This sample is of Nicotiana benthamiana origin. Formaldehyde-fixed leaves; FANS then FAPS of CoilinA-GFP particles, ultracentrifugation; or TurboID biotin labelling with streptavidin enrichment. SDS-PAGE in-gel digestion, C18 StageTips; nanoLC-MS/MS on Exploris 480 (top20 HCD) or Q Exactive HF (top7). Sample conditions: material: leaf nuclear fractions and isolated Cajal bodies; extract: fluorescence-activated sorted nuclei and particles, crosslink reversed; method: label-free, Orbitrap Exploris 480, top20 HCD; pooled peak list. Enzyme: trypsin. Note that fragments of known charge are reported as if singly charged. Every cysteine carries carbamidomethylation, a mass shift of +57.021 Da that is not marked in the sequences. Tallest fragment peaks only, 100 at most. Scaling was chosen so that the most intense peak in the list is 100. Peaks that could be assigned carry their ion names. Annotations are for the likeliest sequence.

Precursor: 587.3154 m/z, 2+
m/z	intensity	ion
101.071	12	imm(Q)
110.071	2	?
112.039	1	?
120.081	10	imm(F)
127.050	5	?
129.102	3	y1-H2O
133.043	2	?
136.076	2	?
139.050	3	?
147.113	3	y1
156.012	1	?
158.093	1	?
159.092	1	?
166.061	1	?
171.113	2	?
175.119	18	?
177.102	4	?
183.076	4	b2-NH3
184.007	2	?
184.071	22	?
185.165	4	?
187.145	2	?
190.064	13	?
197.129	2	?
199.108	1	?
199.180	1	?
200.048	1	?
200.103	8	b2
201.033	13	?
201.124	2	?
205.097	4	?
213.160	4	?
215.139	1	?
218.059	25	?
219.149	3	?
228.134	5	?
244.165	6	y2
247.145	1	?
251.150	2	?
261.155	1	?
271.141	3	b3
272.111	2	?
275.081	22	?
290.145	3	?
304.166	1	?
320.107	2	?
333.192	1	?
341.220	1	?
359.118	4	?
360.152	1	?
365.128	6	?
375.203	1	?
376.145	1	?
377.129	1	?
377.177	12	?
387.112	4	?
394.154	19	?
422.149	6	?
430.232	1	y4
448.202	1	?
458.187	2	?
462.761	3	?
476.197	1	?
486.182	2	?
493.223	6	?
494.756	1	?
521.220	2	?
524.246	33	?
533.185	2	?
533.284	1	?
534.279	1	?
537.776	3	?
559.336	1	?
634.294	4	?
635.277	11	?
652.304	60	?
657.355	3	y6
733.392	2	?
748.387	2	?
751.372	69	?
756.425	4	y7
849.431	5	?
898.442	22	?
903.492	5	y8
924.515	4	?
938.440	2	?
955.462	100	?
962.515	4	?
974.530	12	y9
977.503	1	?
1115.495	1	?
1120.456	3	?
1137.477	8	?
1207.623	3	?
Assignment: AQAFVNLGEPK (90%)
PTMs: none
Theoretical neutral mass: 1172.6190 Da
Precursor mass error: -2.3 ppm
Bond coverage: 7 of 10
Measured neutral mass: 1172.616 Da
Residues the ladder does not order: A1-Q2, N6-L7, G8-E9